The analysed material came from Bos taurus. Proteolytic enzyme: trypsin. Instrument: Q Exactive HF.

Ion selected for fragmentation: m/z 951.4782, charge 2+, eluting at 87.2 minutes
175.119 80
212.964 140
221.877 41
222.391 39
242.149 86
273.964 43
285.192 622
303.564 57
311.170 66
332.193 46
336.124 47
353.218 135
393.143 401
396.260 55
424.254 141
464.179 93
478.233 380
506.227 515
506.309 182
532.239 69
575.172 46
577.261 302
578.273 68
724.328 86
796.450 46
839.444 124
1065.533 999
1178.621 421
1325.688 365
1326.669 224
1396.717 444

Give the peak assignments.
1065.533 (y9+) | 506.227 (b5+) | 1396.717 (y12+) | 1178.621 (y10+) | 393.143 (b4+) | 478.233 (a5+) | 1325.688 (y11+) | 577.261 (b6+) | 506.309 (y4+) | 839.444 (y7+) | 242.149 (b3+) | 724.328 (b7+) | 175.119 (y1+) | 336.124 (internal-AC(+47.98)L)

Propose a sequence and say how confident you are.
LGAC(+47.98)LAFLPEAFDFIAR, fairly confident

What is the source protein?
Deaminated glutathione amidase (NIT1, Q32LH4), residues 78 to 94.

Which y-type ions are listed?
y1, y4, y7, y9, y10, y11 and y12.